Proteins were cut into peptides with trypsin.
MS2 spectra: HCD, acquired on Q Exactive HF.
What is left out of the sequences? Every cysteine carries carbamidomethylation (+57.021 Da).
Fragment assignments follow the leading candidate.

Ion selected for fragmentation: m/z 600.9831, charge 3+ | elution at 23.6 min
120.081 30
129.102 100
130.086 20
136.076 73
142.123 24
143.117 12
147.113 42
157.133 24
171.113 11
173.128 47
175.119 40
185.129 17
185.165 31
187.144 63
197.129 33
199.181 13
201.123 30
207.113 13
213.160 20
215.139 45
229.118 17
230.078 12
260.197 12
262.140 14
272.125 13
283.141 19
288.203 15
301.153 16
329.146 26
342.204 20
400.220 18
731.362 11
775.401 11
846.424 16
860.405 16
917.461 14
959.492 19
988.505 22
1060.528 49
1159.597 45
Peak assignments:
ion	m/z
y1 +K	147.11
y2 +D	262.14
y6	731.36
y7 +E	860.41
y9 +TV	1060.53
y10 +V	1159.60
b2 +IT	215.14
y1-H2O	129.10
y1-NH3	130.09
b2-H2O	197.13
a2	187.14
internal GDG	230.08
internal VGD	272.13
internal VGDG	329.15
Best candidate: ITVGDGVVTVERPSEDK
Match confidence: almost certain, 99%
PTMs: none; Precursor error: +0.5 ppm; Explained intensity: 46%; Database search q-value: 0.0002; Order not fixed by the main ion series: I1-T2, V3-V7, T9-V10, R12-E15